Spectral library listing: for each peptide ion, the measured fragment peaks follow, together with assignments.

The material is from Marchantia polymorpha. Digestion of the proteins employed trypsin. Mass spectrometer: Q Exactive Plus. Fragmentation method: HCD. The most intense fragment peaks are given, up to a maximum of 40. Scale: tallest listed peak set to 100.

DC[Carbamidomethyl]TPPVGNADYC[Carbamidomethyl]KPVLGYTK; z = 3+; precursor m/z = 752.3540
939.973=100 = y17²⁺
286.103=53
891.447=36 = y16²⁺
626.984=35 = y17³⁺
777.451=25 = y7
276.064=23 = b2
129.102=23 = y1-H2O
133.061=22
540.267=13
793.386=12 = y14²⁺
505.192=11
248.160=11 = y2
147.112=10 = y1
651.308=9
171.112=9 = internal LG
377.112=9 = b3
699.798=9
468.243=9 = y4
654.668=9
285.155=8
693.795=8
990.494=8 = y18²⁺
186.087=8 = internal NA
594.634=8
581.328=8 = y5
708.802=7
240.098=7
136.076=7 = Y immonium
248.069=7 = a2
185.056=7
734.329=7
930.967=6 = y17-H2O²⁺
684.791=6
181.096=6
671.794=6
606.236=6
842.913=6 = y15²⁺
614.826=6 = y10²⁺
153.102=6
294.181=5 = internal PPV
Probability correct: 0.99

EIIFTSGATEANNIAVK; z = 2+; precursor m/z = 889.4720
267.115=100
243.133=90 = b2
335.174=61
1122.524=61
1174.608=61 = y12
877.404=60
129.102=58 = y1-H2O
204.134=57
1275.676=57 = y13
295.110=55
1325.565=46
1483.629=46
1087.574=45 = y11
1422.730=45 = y14
1221.595=45
1024.473=43
215.139=43 = a2
959.514=41 = y9
356.219=37 = b3
147.112=35 = y1
120.081=29 = F immonium
352.131=28
284.124=27
729.425=24 = y7
1153.518=22
203.118=22
562.301=21
175.119=21
317.217=21 = y3
1426.604=19
691.344=18
880.354=18
1084.540=17
1391.698=17
857.365=17
858.473=17 = y8
1030.556=16 = y10
1268.533=15
906.453=15
338.207=15 = b3-H2O
Probability correct: 0.99

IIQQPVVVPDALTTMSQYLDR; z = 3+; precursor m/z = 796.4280
781.380=100 = y6
210.024=90
1114.516=86 = y9
175.118=73 = y1
1013.475=70 = y8
331.042=62
284.121=60 = internal PDA
694.353=57 = y5
912.416=56 = y7
877.551=55 = b8
120.081=53
213.086=48 = internal PD
296.195=42 = internal PVV
483.290=42 = b4
444.129=41
197.128=39 = internal PV
257.124=35 = internal QQ
136.075=35 = Y immonium
395.263=34 = internal PVVV
668.402=33
290.146=31 = y2
778.473=29 = b7
199.181=29 = a2
355.233=29 = b3
129.102=26
201.123=25
1510.699=24 = y13
480.243=23
397.204=22 = internal PDAL
358.161=21
566.286=21 = y4
697.310=20
760.374=20
755.856=20 = y13²⁺
370.206=19 = internal IQQ
227.175=19 = b2
354.213=19
101.071=19 = Q immonium
689.334=18
169.132=18 = internal PV-CO
Probability correct: 0.99

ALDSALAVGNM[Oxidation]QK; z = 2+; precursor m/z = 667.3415
649.281=100
423.223=85
359.028=55
147.113=50 = y1
120.081=45
276.154=38
258.144=35 = y2-NH3
245.075=35
129.102=34 = y1-H2O
392.145=32
763.371=32 = y7
277.118=28
157.133=28 = a2
593.271=25 = y5
692.335=24 = y6
374.135=22
538.249=22
521.186=21
185.128=20 = b2
876.464=19 = y8
429.088=15
130.086=15 = y1-NH3
136.075=14
458.225=14 = b5
346.139=12
699.375=12 = y7-CH4SO
240.133=12
102.055=11
529.266=11
628.342=11 = y6-CH4SO
440.213=10 = b5-H2O
493.189=10
300.155=9 = b3
228.134=9 = internal AVG
244.165=9
167.055=8
369.177=8 = b4-H2O
355.067=8
820.385=8
327.130=7
Probability correct: 0.99

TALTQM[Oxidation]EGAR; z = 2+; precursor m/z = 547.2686
173.092=100 = b2
779.366=92
808.362=76 = y7
285.175=75
201.123=73
303.184=73
173.128=67
145.097=65 = a2
302.181=62
284.172=51
744.366=44 = y7-CH4SO
390.188=44
529.247=43
645.357=38
921.447=37 = y8
707.308=34 = y6
215.138=31
288.202=30
682.320=30
175.119=29 = y1
579.256=28 = y5
857.458=26
404.683=22 = y7²⁺
243.133=21
452.220=19 = y8-H2O²⁺
403.229=17
643.317=17 = y6-CH4SO
538.264=15 = p-H2O²⁺
101.071=15 = Q immonium
461.225=14 = y8²⁺
354.162=12 = y6²⁺
432.221=11 = y4
341.191=11
129.102=10
776.361=10
532.271=10
892.442=10
452.715=10 = y8-NH3²⁺
515.257=9 = y5-CH4SO
323.182=9
Probability correct: 0.99